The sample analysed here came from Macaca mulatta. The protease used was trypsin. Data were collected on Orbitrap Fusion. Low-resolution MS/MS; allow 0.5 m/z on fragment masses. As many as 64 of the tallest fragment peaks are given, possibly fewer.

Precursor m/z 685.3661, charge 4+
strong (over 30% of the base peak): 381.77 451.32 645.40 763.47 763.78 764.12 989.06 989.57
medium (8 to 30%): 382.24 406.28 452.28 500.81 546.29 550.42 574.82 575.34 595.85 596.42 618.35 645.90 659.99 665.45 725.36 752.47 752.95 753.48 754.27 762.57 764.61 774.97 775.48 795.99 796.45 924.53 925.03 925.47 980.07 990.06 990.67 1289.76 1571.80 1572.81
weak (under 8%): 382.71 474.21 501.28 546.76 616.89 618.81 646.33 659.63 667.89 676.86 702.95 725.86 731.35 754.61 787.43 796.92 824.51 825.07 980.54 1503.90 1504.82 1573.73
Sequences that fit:
  (tmtpro)-TPEVTC(cam)VVVDVSQEEPDVK(tmtpro), 0.99
Molecular formula: C106[13C]14H198N24[15N]4O41S | Error: +0.4 ppm | Explained intensity: 51% | Backbone bonds with an ion: 13 of 18 | Residues whose order the peaks leave open: P2-V4, T5-V7, Q13-E14
Identified fragments: 381.77 y4++, 406.28 b1, 451.32 y1, 452.28 y1 isotope, 550.42 y2, 574.82 y7++, 595.85 b8++, 618.35 y8++, 645.40 b9++, 665.45 y3, 667.89 y9++, 702.95 b10++, 725.36 y10++, 731.35 b4, 752.47 b11++, 762.57 y4, 774.97 y11++, 795.99 b12++, 824.51 y12++, 924.53 b14++, 980.07 b15-H2O++, 989.06 b15++, 1289.76 b9, 1503.90 b11, 1504.82 b11 isotope, 1572.81 b12-H2O, 1573.73 b12-H2O isotope